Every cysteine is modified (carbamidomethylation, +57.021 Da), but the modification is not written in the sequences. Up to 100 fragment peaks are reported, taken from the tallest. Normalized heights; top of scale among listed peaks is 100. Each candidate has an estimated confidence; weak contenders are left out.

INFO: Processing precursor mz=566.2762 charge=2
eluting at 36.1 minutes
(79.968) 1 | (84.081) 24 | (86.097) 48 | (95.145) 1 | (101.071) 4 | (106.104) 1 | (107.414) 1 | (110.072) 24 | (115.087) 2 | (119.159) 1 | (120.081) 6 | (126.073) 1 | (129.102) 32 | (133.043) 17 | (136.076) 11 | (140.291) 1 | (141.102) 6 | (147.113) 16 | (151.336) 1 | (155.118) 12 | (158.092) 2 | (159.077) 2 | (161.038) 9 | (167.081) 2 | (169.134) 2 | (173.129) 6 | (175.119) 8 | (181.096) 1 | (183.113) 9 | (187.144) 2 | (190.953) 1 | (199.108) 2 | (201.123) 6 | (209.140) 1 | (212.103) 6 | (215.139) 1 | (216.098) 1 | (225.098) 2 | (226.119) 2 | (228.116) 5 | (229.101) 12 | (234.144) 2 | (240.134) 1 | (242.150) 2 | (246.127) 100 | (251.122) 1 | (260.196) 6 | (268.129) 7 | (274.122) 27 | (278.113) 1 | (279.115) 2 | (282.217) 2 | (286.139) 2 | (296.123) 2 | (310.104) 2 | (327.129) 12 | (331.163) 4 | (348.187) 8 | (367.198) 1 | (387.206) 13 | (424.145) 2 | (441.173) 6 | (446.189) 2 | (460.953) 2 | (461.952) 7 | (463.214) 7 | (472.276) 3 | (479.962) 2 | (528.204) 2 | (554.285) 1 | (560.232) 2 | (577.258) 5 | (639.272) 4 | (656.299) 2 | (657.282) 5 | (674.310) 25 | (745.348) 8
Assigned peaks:
| m/z | ion |
|---|---|
| 147.113 | y1 +K |
| 234.144 | y2 +S |
| 348.187 | y3 +N |
| 463.214 | y4 +D |
| 577.258 | y5 +N |
| 674.310 | y6 +P |
| 745.348 | y7 +A |
| 274.122 | b2 +CL |
| 387.206 | b3 +L |
| 129.102 | y1-18 |
| 331.163 | y3-17 |
| 446.189 | y4-17 |
| 560.232 | y5-17 |
| 656.299 | y6-18 |
| 657.282 | y6-17 |
| 133.043 | a1 |
| 246.127 | a2 |
| 212.103 | int. PN |
| 327.129 | int. PND |
| 441.173 | int. PNDN |
| 528.204 | int. PNDNS |
| 84.081 | imm. K-17 |
| 86.097 | imm. L/I |
Ranked matches:
1) CLLAPNDNSK 99%
Formula: C46H78N14O17S | Bonds covered: 8 of 9 | Protein: Protein-lysine N-methyltransferase EFM5 (EFM5, P53200) | Protein positions: 178-187 | Neutral mass: 1130.538 Da

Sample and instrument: Origin (species): Saccharomyces cerevisiae. Conditions of this sample: medium: YPD. Digest: trypsin. Which instrument? Q Exactive HF.